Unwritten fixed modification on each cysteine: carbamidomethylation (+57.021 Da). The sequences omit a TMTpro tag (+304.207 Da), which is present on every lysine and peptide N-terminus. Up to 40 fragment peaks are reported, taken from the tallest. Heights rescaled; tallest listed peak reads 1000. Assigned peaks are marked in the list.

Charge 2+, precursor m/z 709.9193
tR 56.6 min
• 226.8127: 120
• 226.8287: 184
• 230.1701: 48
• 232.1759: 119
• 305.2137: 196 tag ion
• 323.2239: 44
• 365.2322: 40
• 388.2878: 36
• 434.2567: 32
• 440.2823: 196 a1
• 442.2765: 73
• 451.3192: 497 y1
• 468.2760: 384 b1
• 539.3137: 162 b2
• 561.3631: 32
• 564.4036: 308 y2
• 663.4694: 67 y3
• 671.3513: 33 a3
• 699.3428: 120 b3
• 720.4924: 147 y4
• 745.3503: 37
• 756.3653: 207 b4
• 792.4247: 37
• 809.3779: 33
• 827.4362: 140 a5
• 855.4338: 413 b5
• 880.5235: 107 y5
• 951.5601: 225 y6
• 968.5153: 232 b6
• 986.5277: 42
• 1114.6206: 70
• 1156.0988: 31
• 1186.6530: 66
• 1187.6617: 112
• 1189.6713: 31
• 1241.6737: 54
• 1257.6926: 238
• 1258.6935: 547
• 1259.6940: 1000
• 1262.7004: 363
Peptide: YACGVIK
How sure: high
Also possible: n/a
Modified residues: only the fixed ones; Formula: C52[13C]14H109N11[15N]4O16S; Calculated mass: 1417.8249 Da; Mass error: -0.6 ppm; Bonds covered: 6 of 6; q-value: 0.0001; Neutral mass: 1417.824 Da

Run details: The enzyme used for digestion was trypsin. Tandem mass spectra were obtained on Orbitrap Fusion Lumos.